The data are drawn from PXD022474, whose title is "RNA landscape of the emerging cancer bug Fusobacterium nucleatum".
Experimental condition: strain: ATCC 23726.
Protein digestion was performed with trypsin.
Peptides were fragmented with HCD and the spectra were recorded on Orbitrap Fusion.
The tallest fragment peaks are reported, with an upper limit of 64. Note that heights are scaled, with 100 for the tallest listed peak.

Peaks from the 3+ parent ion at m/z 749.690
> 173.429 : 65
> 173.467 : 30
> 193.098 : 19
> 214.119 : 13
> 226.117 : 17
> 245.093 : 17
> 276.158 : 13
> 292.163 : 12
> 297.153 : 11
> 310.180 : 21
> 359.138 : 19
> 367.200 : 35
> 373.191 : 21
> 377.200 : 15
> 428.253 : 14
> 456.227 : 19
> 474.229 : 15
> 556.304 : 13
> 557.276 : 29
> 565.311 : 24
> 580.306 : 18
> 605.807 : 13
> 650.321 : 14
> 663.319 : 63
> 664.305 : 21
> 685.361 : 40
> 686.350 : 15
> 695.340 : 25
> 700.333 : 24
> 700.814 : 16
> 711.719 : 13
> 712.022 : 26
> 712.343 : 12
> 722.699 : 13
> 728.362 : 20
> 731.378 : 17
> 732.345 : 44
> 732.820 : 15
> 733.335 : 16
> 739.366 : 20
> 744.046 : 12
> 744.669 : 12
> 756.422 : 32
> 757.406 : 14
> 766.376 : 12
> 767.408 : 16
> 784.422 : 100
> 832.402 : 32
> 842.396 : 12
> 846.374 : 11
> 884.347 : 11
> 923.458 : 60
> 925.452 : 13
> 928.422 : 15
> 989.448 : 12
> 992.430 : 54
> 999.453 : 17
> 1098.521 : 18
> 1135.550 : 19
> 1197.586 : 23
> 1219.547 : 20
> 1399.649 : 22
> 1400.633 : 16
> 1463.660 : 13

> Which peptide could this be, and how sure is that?
KGELQEVPM[+15.9949]NIC[+57.0215]HDNVGYK, confident

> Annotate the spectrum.
297.153	b(3)-H2O
310.180	y(2)
359.138	internal-PM[+15.9949]N
367.200	y(3)
428.253	b(4)
556.304	b(5)
580.306	y(5)
685.361	b(6)
695.340	y(6)
728.362	precursor-CH4SO+++
767.408	b(7)-NH3
784.422	b(7)
832.402	y(7)
846.374	y(14)++
992.430	y(8)
1219.547	y(10)
1399.649	y(12)-CH4SO
1463.660	y(12)

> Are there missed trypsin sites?
1 missed: after K1.

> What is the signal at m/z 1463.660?
m/z 1463.660 is identified as y(12), representing the last 12 residues (PMNICHDNVGYK), charge 1+.

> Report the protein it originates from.
Recombination factor protein RarA (HMPREF0397_0137, D5RAA2), residues 346 to 364.